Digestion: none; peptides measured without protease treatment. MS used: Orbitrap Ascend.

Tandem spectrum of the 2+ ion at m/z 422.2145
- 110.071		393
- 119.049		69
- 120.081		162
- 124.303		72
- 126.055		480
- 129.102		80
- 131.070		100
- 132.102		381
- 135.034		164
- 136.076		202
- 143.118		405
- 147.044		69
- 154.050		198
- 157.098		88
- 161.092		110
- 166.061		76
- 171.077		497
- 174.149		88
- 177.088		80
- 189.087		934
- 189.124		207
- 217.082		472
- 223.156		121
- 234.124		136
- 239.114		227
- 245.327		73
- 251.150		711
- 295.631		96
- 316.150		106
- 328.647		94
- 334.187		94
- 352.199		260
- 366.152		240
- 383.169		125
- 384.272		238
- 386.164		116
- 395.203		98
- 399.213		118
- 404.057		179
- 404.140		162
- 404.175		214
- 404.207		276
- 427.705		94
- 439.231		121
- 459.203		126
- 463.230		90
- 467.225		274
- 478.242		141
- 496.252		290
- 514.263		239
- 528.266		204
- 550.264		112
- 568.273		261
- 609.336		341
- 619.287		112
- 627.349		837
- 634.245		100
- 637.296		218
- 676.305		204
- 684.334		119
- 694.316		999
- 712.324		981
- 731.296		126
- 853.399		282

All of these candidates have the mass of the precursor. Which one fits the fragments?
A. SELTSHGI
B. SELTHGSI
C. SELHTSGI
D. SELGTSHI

C fits best.

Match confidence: very strong
Assignments: 694.316 b7-H2O, 712.324 b7, 189.087 a2, 627.349 y6, 251.150 internal LH, 217.082 b2, 110.071 imm. H, 132.102 y1, 609.336 y6-H2O, 496.252 y5-H2O, 467.225 b4, 568.273 b5, 352.199 internal LHT, 514.263 y5, 239.114 internal HT, 637.296 b6-H2O, 189.124 y2, 383.169 internal HTSG, 223.156 internal LH-CO, 439.231 a4, 684.334 a7, 550.264 b5-H2O, 334.187 internal LHT-H2O